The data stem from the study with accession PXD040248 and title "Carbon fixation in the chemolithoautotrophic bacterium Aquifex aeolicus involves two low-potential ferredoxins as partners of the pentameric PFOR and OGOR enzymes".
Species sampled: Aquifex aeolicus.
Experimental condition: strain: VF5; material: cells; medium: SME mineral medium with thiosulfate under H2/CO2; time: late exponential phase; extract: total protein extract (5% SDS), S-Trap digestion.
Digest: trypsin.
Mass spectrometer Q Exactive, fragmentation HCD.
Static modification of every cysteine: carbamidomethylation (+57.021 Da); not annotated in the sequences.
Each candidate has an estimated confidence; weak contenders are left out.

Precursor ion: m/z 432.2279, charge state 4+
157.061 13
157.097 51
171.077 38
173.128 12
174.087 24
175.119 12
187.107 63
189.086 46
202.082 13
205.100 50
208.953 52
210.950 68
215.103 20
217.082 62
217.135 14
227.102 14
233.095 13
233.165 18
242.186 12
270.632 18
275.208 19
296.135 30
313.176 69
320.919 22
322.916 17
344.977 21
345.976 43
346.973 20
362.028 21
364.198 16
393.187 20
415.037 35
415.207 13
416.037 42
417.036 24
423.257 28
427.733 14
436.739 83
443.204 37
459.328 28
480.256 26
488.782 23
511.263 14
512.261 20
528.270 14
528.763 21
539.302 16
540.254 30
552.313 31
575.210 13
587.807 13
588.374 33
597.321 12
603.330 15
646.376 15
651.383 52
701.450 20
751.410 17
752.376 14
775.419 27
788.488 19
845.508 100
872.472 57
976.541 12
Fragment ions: b(5)++ = 270.632 | b(3) = 296.135 | a(4) = 415.207 | y(7)-H2O++ = 427.733 | y(7)++ = 436.739 | b(4) = 443.204 | y(8)++ = 480.256 | a(5) = 512.261 | y(9)-H2O++ = 528.270 | y(9)-NH3++ = 528.763 | b(5) = 540.254 | internal PEELK = 597.321 | y(5) = 646.376 | y(6) = 775.419 | y(7) = 872.472
Matches:
#1 GTHFPINSPEELKEK (90%)
Mods: none
Theoretical neutral mass: 1724.8733 Da
Mass error: +5.3 ppm
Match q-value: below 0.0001
Source protein: Bacterio-opsin activator (aq_2056, O67839)
Protein's organism: Aquifex aeolicus
Precursor neutral mass: 1724.882 Da
Probable co-eluting peptide: TDTMGSLEALKK/3 at m/z 431.90, with b(2) = 217.082 | y(2) = 275.208 | y(4) = 459.328 | y(5) = 588.374 | y(6) = 701.450 | y(7) = 788.488 | y(8) = 845.508